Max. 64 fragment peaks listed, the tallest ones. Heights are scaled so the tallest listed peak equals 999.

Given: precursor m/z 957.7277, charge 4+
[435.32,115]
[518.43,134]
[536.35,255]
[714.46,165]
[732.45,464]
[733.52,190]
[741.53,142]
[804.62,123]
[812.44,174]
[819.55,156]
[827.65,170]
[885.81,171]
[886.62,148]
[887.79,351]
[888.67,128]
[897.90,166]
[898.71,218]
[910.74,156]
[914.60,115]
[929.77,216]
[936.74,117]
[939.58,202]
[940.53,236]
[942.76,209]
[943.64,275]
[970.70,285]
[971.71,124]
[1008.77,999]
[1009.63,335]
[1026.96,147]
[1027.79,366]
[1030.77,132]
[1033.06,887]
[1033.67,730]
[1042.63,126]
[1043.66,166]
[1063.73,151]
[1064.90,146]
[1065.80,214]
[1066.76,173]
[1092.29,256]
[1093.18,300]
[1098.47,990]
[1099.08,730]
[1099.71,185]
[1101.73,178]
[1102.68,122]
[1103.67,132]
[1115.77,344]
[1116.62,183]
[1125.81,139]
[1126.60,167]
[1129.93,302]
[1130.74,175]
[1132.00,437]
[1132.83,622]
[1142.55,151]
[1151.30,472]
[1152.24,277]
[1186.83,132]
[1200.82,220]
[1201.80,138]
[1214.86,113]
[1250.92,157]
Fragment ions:
  887.79 y15^2
  1008.77 y17^2 +IE
  1115.77 y19^2 +TL
  1151.30 y20^2 +A
  1200.82 y21^2 +V
  910.74 y24^3 +PMT
  929.77 y25^3 +G
  1033.06 y29^3
  1098.47 y31^3 +PV
  1132.00 y32^3 +T
  435.32 b4
  536.35 b5 +T
  732.45 b7 +PV
  943.64 b10 +PGG
  1042.63 b11 +V
  714.46 b7-H2O
  733.52 b7+i
Proposed peptides:
#1 ASYITPVPGGVGPMTVATLIENTLQAC(cam)IEYHDPQGK [0.90]
Monoisotopic mass: 3826.8910 Da | Intensity explained: 40% | Neutral mass: 3826.882 Da

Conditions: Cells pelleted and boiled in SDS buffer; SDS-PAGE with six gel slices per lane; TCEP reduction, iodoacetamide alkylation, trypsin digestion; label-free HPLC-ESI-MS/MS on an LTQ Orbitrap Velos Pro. Proteins were cut into peptides with trypsin. Data were collected on LTQ Orbitrap Velos. Low-resolution MS/MS; allow 0.5 m/z on fragment masses.